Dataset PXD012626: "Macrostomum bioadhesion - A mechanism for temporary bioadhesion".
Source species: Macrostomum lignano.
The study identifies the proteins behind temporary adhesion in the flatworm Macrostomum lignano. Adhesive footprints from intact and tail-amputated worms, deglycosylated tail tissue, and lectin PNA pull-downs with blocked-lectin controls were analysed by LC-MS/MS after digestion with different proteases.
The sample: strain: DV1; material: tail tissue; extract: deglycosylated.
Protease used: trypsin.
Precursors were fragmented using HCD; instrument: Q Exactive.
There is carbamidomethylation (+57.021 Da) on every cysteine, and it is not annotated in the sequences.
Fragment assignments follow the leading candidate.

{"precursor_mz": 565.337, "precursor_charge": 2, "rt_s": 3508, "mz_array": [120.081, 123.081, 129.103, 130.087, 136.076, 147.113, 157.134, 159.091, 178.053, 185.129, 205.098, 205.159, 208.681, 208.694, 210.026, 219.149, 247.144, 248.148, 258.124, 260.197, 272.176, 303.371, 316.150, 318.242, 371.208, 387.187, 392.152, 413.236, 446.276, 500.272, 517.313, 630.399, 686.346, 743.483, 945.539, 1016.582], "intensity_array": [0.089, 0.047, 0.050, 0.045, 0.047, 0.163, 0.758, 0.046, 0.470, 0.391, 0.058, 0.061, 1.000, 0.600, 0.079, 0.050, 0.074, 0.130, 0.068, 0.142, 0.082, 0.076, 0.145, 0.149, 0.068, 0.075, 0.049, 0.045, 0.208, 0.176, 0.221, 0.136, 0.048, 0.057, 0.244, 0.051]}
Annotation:
  129.103 y1-H2O
  130.087 y1-NH3
  147.113 y1
  157.134 a2
  159.091 immonium W
  185.129 b2
  258.124 internal-AW
  260.197 y2
  316.150 internal-SDL
  371.208 internal-LAW
  387.187 b4
  446.276 y3
  500.272 b5
  517.313 y4
  630.399 y5
  743.483 y6
  945.539 y8
  1016.582 y9
Candidate peptides: {"LASDLLAWIK": "99%"}
Calculated monoisotopic mass: 1128.6543 Da
Explained intensity: 49%
Cleavages seen: 8 of 9
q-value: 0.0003
Neutral mass: 1128.659 Da